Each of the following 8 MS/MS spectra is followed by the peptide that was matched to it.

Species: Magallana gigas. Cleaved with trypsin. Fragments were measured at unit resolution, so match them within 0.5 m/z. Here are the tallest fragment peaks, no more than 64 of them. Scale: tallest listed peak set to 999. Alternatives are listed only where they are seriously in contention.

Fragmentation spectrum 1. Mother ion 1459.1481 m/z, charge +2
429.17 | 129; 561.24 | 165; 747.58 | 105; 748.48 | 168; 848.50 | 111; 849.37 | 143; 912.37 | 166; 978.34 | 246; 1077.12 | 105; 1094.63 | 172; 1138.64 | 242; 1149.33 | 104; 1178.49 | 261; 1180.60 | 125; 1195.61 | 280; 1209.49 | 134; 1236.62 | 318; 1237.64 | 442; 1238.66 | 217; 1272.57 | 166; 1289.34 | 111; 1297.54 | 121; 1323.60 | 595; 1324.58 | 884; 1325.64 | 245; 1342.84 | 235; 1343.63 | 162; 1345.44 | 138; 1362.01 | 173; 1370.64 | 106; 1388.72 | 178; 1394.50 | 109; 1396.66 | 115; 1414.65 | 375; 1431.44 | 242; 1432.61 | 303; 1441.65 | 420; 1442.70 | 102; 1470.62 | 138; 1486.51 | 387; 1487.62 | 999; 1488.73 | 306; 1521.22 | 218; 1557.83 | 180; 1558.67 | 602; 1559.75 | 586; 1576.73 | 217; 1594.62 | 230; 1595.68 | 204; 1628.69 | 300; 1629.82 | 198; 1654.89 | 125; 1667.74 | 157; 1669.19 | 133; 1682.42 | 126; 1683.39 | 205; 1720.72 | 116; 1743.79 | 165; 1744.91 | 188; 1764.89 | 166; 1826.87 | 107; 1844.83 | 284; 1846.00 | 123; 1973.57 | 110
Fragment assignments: 561.24 y5; 747.58 y6; 848.50 y7; 1236.62 y11; 1323.60 y12; 1486.51 y13; 1557.83 y14; 1628.69 y15; 1195.61 y22 2+; 1289.34 b12; 1431.44 b14; 1594.62 b15; 1272.57 b12-NH3; 1576.73 b15-H2O; 1720.72 b17-H2O; 1595.68 b15 M+1; 1629.82 y15 M+1
Peptide: IVEADTSDDQTNAAYSGSDETWMALAR (fairly high)
Formula: C121H185N33O49S; Protein: Sodium/potassium-transporting ATPase subunit alpha (CGI_10005591, K1R0L4); Protein's organism: Magallana gigas; Observed mass: 2916.282 Da

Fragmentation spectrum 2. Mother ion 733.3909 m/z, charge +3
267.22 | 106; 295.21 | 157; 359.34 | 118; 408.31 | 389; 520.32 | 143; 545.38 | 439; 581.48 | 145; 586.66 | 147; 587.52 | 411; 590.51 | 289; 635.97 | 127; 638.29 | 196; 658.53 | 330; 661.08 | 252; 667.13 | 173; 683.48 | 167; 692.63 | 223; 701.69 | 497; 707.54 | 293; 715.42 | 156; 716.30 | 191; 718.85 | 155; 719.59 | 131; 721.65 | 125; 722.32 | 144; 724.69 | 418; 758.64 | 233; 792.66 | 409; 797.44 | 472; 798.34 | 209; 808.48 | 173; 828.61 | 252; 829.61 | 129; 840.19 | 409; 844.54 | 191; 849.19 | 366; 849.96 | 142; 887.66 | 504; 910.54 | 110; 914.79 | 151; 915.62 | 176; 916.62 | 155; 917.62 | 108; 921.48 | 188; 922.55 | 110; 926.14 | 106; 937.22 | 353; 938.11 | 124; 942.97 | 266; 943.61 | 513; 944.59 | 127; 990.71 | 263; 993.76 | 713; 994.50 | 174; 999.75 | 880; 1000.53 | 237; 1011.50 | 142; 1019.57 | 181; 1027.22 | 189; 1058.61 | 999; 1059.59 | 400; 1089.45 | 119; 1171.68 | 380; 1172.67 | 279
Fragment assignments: 520.32 y4; 683.48 y5; 797.44 y6; 910.54 y7; 1011.50 y8; 590.51 y10 2+; 718.85 y12 2+; 792.66 y13 2+; 849.19 y14 2+; 914.79 y15 2+; 942.97 y16 2+; 999.75 y17 2+; 1019.57 b9; 701.69 b13 2+; 758.64 b14 2+; 840.19 b15 2+; 994.50 y8-NH3; 635.97 b12-H2O 2+; 692.63 b13-H2O 2+; 798.34 y6 M+1
Peptide: TVLGMLFKEPATINYPFEK (high)
Formula: C104H160N22O28S; Observed mass: 2197.151 Da

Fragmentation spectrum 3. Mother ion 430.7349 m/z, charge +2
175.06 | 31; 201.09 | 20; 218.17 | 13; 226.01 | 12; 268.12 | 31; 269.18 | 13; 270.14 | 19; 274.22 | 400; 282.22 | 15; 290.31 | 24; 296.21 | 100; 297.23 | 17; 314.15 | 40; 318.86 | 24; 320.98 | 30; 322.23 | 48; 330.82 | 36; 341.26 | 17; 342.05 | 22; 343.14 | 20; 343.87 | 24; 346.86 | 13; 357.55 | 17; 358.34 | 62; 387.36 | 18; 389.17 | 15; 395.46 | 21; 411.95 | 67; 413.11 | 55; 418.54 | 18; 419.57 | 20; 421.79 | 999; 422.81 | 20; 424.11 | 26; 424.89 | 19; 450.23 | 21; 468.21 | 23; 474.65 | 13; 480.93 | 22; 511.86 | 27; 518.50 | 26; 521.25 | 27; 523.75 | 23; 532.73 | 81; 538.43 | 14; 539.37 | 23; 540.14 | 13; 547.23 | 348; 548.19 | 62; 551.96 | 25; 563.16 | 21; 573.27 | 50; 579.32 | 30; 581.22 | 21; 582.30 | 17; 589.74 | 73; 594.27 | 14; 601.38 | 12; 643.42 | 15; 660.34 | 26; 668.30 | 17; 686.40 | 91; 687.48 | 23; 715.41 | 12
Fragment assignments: 175.06 y1; 322.23 y2; 450.23 y3; 547.23 y4; 274.22 y4 2+; 660.34 y5; 314.15 b3; 539.37 b5; 686.40 b6; 296.21 b3-H2O; 521.25 b5-H2O; 421.79 precursor-H2O 2+; 548.19 y4 M+1; 687.48 b6 M+1
Peptide: EALPQFR (high)
Formula: C39H61N11O11; Observed mass: 859.455 Da

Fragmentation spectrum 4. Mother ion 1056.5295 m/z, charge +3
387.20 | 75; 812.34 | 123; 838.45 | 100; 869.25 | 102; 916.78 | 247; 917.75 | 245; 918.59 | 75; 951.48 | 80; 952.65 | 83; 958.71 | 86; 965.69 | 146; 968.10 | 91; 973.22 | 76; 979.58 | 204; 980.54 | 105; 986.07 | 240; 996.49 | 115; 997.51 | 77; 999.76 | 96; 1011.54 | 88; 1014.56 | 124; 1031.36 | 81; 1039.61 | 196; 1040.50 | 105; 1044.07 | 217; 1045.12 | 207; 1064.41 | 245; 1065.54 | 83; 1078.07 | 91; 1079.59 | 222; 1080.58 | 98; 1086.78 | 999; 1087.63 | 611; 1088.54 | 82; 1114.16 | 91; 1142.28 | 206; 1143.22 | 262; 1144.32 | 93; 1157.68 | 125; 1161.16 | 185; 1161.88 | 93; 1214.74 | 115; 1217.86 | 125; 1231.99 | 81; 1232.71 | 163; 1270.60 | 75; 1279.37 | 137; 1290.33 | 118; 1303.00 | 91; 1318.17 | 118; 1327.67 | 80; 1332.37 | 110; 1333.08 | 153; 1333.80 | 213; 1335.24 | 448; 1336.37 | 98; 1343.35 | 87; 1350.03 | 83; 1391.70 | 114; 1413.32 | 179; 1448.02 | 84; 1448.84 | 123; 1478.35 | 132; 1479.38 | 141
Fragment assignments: 812.34 y14 2+; 1086.78 y19 2+; 1231.99 y21 2+; 1333.08 y23 2+; 1478.35 y25 2+; 986.07 y25 3+; 996.49 b8; 1335.24 b11; 997.51 b8 M+1; 1336.37 b11 M+1
Peptide: VLMC(+57.02)SNYQPNQPLDTNKDISVLEFLTK (fairly high)
Formula: C139H223N35O45S2; Observed mass: 3166.567 Da

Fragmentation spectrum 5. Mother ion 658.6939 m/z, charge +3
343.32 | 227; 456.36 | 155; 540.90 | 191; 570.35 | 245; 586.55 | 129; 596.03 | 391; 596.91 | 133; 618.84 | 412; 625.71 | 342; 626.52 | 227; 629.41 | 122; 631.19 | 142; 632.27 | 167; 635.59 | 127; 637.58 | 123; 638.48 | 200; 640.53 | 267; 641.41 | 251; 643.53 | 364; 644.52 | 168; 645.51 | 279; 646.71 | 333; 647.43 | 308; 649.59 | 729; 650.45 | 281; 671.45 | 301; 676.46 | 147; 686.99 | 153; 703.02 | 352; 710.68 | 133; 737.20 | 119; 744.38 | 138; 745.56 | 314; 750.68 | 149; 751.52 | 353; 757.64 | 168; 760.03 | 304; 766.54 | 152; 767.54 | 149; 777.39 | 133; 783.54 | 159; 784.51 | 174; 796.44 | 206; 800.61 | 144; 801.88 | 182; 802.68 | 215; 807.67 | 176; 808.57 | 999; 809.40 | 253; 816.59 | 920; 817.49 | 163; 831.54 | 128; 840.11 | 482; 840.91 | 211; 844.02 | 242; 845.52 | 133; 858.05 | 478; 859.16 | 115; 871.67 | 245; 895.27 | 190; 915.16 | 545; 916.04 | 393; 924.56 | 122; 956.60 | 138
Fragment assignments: 343.32 y3; 456.36 y4; 570.35 y5; 671.45 y6; 784.51 y7; 956.60 b9; 596.03 b11 2+; 703.02 b13 2+; 760.03 b14 2+; 816.59 b15 2+
Peptide: TIGEVKNDVYALTNLPAR (fairly high)
Formula: C87H144N24O28; Observed mass: 1973.060 Da

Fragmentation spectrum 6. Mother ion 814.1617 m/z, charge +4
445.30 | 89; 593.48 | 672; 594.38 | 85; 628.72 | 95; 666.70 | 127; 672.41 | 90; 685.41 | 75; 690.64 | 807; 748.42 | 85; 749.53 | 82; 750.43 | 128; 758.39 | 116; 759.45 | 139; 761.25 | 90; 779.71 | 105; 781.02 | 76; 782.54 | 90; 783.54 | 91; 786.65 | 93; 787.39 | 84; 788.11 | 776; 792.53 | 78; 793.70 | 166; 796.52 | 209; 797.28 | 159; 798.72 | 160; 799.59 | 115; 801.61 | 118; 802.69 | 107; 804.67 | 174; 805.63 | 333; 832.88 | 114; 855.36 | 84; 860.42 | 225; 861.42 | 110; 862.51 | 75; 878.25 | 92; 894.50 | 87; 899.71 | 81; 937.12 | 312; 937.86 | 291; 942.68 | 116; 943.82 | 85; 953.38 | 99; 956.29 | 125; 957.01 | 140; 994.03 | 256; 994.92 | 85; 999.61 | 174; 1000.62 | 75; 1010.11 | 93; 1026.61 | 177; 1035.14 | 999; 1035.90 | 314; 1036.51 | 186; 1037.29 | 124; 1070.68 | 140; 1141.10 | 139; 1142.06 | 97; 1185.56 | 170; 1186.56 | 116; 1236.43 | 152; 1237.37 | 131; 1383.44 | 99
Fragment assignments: 445.30 y4; 672.41 y6; 759.45 y7; 860.42 y8; 1185.56 y11; 593.48 y11 2+; 750.43 y14 2+; 878.25 b15 2+; 999.61 b17 2+; 1035.14 b18 2+; 690.64 b18 3+; 1141.10 b20 2+; 761.25 b20 3+; 937.12 b25 3+; 994.03 b27 3+; 628.72 b16 3+ or y12 2+; 899.71 b24 3+ or y17 2+; 942.68 b16 2+ or b8; 861.42 y8 M+1; 1186.56 y11 M+1
Peptide: LTELLKDENHVYANNENAPDITSNLGIQK (high)
Formula: C140H225N39O50; Protein: protein-tyrosine-phosphatase (A0A8W8I9F7); Protein's organism: Magallana gigas; Observed mass: 3252.618 Da

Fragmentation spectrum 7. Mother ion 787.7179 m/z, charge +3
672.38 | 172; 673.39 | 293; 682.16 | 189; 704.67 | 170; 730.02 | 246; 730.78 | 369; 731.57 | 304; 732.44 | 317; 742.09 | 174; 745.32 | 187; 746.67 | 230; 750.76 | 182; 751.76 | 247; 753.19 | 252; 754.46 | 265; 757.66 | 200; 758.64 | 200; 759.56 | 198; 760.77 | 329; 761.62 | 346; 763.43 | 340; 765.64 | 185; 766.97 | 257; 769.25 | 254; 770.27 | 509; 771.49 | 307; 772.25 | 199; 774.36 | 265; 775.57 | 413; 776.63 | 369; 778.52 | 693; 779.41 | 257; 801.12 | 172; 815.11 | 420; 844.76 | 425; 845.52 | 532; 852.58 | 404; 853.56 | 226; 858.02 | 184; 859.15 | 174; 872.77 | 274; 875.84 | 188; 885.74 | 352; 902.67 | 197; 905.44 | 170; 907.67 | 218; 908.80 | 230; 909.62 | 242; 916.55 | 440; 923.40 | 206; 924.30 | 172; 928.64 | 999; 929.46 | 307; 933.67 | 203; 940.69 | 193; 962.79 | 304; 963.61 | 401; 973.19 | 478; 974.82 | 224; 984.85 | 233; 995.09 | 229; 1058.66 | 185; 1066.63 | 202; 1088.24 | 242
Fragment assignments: 732.44 y7; 845.52 y8; 995.09 y19 2+; 1088.24 y21 2+; 673.39 b7; 916.55 b18 2+
Peptide: SVADSNVSLQSELGELDSPQSAK (fairly high)
Formula: C97H161N27O41; Observed mass: 2360.132 Da

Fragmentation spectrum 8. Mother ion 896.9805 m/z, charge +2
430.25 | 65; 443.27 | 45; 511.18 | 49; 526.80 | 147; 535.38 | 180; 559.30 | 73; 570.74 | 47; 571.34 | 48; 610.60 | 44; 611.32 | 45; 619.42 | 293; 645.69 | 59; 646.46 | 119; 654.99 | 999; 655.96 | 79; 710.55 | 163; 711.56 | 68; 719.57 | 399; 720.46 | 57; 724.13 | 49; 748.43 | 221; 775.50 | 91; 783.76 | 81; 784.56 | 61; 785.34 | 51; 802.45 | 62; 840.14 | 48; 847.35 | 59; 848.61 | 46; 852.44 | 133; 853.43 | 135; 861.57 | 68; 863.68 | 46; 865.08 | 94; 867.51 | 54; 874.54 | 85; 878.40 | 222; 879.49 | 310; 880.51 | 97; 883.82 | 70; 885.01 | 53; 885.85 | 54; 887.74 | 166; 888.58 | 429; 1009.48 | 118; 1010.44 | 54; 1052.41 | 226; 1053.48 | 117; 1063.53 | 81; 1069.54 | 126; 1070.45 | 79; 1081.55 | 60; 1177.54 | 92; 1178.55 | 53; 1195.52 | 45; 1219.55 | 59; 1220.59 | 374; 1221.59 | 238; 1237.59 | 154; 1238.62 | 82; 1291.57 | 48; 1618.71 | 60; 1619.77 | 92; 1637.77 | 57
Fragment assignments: 430.25 y3; 559.30 y4; 802.45 y6; 1069.54 y9; 535.38 y9 2+; 570.74 y10 2+; 1237.59 y11; 619.42 y11 2+; 654.99 y12 2+; 719.57 y13 2+; 783.76 y14 2+; 878.40 b9; 1618.71 b15; 1052.41 y9-NH3; 1219.55 y11-H2O; 1220.59 y11-NH3; 1291.57 y12-NH3; 710.55 y13-H2O 2+; 887.74 precursor-H2O 2+; 1053.48 y9-NH3 M+1; 1070.45 y9 M+1; 1221.59 y11-NH3 M+1; 1238.62 y11 M+1
Peptide: IIEEAPAPGLNEEVRR (high)
Formula: C77H129N23O26; Observed mass: 1791.946 Da